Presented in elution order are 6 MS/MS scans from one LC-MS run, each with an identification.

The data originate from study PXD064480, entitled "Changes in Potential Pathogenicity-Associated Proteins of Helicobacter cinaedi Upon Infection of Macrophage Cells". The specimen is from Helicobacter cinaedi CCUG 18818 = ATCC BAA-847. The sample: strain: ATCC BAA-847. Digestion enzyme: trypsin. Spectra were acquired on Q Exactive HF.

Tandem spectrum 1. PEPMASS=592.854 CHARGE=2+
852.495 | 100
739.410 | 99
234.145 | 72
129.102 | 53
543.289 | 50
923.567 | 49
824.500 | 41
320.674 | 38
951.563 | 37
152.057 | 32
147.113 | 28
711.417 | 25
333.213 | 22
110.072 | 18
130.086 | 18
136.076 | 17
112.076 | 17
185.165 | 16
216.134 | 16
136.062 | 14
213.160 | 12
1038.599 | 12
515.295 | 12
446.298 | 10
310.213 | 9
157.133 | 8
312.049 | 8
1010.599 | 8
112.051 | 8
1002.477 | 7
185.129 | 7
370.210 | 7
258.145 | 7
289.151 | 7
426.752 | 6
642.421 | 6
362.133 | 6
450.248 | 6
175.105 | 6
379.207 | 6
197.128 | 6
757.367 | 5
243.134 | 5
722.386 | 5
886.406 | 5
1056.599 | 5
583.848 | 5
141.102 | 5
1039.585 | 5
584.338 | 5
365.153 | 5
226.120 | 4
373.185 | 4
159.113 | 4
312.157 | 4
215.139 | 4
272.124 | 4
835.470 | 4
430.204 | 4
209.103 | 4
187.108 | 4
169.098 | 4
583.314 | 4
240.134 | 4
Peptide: RSEGIPVLVSK
Confidence: 0.99
Lower-ranked matches: -
Peaks accounted for:
147.113  y1
234.145  y2
333.213  y3
446.298  y4
642.421  y6
373.185  b3
430.204  b4
543.289  b5
320.674  b6++
739.410  b7
370.210  b7++
852.495  b8
426.752  b8++
951.563  b9
1038.599  b10
129.102  y1-H2O
130.086  y1-NH3
216.134  y2-H2O
722.386  b7-NH3
835.470  b8-NH3
515.295  a5
711.417  a7
824.500  a8
923.567  a9
1010.599  a10
583.848  parent-H2O++
584.338  parent-NH3++
159.113  int(VS-CO)
169.098  int(VS-H2O)
185.165  int(VL-CO)
187.108  int(VS)
197.128  int(PV)
213.160  int(VL)
310.213  int(IPV)

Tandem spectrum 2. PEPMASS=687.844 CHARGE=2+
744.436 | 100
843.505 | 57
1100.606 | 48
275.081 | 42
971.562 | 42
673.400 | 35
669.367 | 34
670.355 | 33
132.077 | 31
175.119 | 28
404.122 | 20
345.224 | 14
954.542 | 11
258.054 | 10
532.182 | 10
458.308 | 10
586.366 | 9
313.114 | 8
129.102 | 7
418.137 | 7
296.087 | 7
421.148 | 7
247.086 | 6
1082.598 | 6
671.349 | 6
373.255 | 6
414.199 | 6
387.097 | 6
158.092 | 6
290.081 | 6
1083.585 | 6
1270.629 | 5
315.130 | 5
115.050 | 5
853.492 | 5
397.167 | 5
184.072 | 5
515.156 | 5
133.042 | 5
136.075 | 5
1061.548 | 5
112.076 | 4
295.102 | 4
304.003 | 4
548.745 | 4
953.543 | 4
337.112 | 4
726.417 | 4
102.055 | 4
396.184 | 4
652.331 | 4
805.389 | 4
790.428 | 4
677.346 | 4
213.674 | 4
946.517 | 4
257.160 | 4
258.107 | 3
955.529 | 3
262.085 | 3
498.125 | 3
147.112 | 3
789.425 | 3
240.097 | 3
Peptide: NC[Carbamidomethyl]EQVASQLGIR
Confidence: 0.99
Lower-ranked matches: -
Peaks accounted for:
175.119  y1
345.224  y3
458.308  y4
586.366  y5
673.400  y6
744.436  y7
843.505  y8
971.562  y9
1100.606  y10
275.081  b2
404.122  b3
532.182  b4
158.092  y1-NH3
954.542  y9-NH3
1082.598  y10-H2O
1083.585  y10-NH3
258.054  b2-NH3
387.097  b3-NH3
515.156  b4-NH3
247.086  a2
240.097  int(EQ-H2O)
258.107  int(EQ)
262.085  int(C[Carbamidomethyl]E-CO)
290.081  int(C[Carbamidomethyl]E)
418.137  int(C[Carbamidomethyl]EQ)
102.055  immonium E
133.042  immonium C(cam)

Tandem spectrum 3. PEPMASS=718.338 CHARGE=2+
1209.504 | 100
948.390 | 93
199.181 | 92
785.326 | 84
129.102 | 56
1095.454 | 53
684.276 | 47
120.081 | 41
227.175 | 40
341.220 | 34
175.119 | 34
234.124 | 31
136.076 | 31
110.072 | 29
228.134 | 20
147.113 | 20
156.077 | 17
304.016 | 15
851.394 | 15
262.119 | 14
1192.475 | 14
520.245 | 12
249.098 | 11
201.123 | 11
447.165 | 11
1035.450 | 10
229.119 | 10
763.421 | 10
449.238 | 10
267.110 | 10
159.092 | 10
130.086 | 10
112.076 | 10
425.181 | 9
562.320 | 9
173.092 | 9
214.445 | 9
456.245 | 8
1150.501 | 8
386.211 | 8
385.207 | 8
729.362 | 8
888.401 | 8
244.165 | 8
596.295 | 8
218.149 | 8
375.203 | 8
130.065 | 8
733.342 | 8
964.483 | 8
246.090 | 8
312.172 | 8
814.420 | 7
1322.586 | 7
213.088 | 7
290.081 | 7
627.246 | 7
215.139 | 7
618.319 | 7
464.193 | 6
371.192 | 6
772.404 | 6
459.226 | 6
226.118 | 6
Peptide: IINFYTGYC[Carbamidomethyl]ER
Confidence: 0.99
Lower-ranked matches: -
Peaks accounted for:
175.119  y1
464.193  y3
684.276  y5
785.326  y6
948.390  y7
1095.454  y8
1209.504  y9
1322.586  y10
227.175  b2
341.220  b3
447.165  y3-NH3
1192.475  y9-NH3
199.181  a2
228.134  int(IN)
234.124  int(NF-CO)
262.119  int(NF)
290.081  int(C[Carbamidomethyl]E)
375.203  int(INF)
425.181  int(NFY)
120.081  immonium F
136.076  immonium Y

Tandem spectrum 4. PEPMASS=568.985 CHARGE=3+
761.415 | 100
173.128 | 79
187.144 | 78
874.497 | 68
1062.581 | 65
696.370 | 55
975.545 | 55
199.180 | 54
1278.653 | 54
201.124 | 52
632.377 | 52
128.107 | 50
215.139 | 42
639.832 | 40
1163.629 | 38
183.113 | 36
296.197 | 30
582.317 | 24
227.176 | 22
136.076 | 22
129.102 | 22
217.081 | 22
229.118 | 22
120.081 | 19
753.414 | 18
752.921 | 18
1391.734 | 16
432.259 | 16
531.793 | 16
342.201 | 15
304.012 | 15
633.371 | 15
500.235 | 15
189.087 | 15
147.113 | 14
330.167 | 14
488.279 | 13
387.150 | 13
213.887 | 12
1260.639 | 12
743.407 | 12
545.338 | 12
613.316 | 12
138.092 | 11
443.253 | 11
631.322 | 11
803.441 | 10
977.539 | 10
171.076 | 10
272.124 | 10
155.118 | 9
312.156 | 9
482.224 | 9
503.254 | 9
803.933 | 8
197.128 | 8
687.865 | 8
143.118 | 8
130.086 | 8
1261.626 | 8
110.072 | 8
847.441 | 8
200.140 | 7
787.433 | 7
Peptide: VTLLDTSTIESLREK
Confidence: 0.99
Lower-ranked matches: -
Peaks accounted for:
147.113  y1
432.259  y3
545.338  y4
632.377  y5
761.415  y6
874.497  y7
975.545  y8
488.279  y8++
1062.581  y9
531.793  y9++
1163.629  y10
582.317  y10++
1278.653  y11
639.832  y11++
1391.734  y12
696.370  y12++
752.921  y13++
803.441  y14++
201.124  b2
129.102  y1-H2O
130.086  y1-NH3
743.407  y6-H2O
1260.639  y11-H2O
1261.626  y11-NH3
631.322  y11-NH3++
687.865  y12-NH3++
183.113  b2-H2O
296.197  b3-H2O
173.128  a2
171.076  int(TS-H2O)
187.144  int(TL-CO)
189.087  int(TS)
197.128  int(TL-H2O)
199.180  int(LL-CO)
215.139  int(TL)
217.081  int(DT)
227.176  int(LL)
229.118  int(LD)
312.156  int(LDT-H2O)
330.167  int(LDT)
342.201  int(LLD)
443.253  int(TLLD)

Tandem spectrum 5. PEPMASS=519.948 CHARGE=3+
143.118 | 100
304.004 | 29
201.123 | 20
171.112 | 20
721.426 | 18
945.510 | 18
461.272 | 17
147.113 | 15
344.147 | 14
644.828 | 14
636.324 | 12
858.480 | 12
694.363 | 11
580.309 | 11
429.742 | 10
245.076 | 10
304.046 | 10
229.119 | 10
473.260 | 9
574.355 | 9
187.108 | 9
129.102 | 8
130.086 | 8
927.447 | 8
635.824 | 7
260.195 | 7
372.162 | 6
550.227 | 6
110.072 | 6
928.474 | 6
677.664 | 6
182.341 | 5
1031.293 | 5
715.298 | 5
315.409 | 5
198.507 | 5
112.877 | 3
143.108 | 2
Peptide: GIVEDVSHFISNLK
Confidence: 0.99
Lower-ranked matches: -
Peaks accounted for:
147.113  y1
260.195  y2
461.272  y4
574.355  y5
721.426  y6
858.480  y7
429.742  y7++
945.510  y8
473.260  y8++
580.309  y10++
644.828  y11++
694.363  y12++
171.112  b2
129.102  y1-H2O
130.086  y1-NH3
635.824  y11-H2O++
636.324  y11-NH3++
143.118  a2
187.108  int(VS)
201.123  int(IS)
229.119  int(VE)
245.076  int(ED)
344.147  int(VED)
110.072  immonium H

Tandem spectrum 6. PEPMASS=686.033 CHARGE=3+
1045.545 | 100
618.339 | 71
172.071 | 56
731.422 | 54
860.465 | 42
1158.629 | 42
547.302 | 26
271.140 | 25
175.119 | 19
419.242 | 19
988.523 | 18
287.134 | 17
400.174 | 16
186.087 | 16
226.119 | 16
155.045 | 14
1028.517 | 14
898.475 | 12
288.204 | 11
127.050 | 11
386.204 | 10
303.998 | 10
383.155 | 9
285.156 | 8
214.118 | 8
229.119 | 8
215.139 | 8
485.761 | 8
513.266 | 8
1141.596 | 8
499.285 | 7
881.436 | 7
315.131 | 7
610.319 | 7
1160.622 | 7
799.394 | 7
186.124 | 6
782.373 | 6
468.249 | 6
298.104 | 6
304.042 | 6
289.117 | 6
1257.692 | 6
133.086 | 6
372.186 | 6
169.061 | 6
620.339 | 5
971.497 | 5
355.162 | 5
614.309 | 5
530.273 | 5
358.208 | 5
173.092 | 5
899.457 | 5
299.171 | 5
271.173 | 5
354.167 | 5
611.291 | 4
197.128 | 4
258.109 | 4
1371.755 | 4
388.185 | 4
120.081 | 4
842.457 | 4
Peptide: GNVEITANVLGQEIAQMLR
Confidence: 0.99
Lower-ranked matches: -
Peaks accounted for:
175.119  y1
288.204  y2
419.242  y3
547.302  y4
618.339  y5
731.422  y6
860.465  y7
988.523  y8
1045.545  y9
1158.629  y10
1257.692  y11
172.071  b2
271.140  b3
513.266  b5
614.309  b6
799.394  b8
271.173  y2-NH3
530.273  y4-NH3
842.457  y7-H2O
971.497  y8-NH3
485.761  y8-H2O++
1028.517  y9-NH3
1141.596  y10-NH3
155.045  b2-NH3
383.155  b4-NH3
782.373  b8-NH3
881.436  b9-NH3
173.092  int(TA)
186.087  int(AN)
186.124  int(NV-CO)
197.128  int(IT-H2O)
214.118  int(NV)
215.139  int(IT)
229.119  int(VE)
258.109  int(QE)
285.156  int(ANV)
287.134  int(TAN)
299.171  int(LGQ)
315.131  int(GQE)
386.204  int(TANV)